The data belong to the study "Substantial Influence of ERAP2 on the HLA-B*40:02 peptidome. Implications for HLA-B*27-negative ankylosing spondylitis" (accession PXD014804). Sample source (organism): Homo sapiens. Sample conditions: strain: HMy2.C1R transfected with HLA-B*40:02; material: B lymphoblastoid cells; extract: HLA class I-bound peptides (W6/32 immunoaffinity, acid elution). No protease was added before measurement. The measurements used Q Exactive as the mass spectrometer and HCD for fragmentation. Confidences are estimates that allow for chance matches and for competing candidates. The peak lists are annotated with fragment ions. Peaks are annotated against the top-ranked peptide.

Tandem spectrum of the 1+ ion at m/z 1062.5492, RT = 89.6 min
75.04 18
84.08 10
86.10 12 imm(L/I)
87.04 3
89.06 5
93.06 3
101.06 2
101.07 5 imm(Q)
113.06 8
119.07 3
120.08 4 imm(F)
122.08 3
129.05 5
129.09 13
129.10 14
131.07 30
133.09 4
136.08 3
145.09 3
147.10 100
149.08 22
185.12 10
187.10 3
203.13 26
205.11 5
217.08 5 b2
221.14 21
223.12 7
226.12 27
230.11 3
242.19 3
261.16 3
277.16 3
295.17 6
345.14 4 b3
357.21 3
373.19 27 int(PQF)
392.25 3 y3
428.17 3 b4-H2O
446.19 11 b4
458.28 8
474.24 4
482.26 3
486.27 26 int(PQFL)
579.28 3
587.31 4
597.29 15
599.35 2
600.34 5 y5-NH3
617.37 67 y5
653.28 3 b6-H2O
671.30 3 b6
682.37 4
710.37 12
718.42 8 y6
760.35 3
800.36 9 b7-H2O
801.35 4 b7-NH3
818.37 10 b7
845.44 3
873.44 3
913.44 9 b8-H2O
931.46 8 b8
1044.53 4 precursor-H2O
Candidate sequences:
#1 SEQTPQFLL (prob. 0.99)
Modifications: none | Calculated monoisotopic mass: 1061.5393 Da | Error: +2.4 ppm | Intensity explained: 34% | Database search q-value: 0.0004 | Protein: DNA helicase MCM8 (MCM8, Q9UJA3) | Measured neutral mass: 1061.542 Da | Order taken from the database: S1-E2, P5-Q6